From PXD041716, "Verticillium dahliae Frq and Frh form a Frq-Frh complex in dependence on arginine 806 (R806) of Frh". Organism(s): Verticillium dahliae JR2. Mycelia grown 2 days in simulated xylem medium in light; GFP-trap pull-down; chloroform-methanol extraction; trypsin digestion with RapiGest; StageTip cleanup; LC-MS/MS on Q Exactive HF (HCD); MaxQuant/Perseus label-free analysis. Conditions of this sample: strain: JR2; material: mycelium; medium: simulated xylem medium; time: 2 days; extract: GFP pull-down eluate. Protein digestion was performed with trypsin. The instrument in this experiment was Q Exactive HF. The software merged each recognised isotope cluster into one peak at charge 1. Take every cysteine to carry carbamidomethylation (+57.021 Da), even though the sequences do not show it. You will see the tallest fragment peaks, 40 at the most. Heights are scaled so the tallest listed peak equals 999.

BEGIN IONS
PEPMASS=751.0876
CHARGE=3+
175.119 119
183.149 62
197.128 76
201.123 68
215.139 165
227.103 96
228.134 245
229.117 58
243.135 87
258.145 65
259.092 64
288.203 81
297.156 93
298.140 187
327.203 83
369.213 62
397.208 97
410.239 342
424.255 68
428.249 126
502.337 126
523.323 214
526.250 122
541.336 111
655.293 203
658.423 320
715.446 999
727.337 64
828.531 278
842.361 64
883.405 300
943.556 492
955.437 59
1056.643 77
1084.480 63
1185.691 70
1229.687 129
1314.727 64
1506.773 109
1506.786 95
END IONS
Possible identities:
1. INVTIPEAVEEIDIGGVTLIR [confident]
PTMs: none
Formula: C100H171N25O33
Monoisotopic mass: 2250.2471 Da
Mass error: -2.7 ppm
Share of listed intensity explained: 81%
Protein's organism: Verticillium dahliae
Measured neutral mass: 2250.241 Da
Assignments: {"175.119": "y1", "288.203": "y2", "502.337": "y4", "658.423": "y6", "715.446": "y7", "828.531": "y8", "943.556": "y9", "1056.643": "y10", "1185.691": "y11", "1314.727": "y12", "228.134": "b2", "327.203": "b3", "428.249": "b4", "541.336": "b5", "410.239": "b4-H2O", "523.323": "b5-H2O", "197.128": "internal-TI-H2O", "201.123": "internal-VT", "215.139": "internal-TI", "227.103": "internal-PE", "229.117": "internal-VE", "243.135": "internal-EI", "258.145": "internal-GVT", "259.092": "internal-EE", "298.140": "internal-PEA", "397.208": "internal-PEAV", "526.250": "internal-PEAVE", "655.293": "internal-PEAVEE"}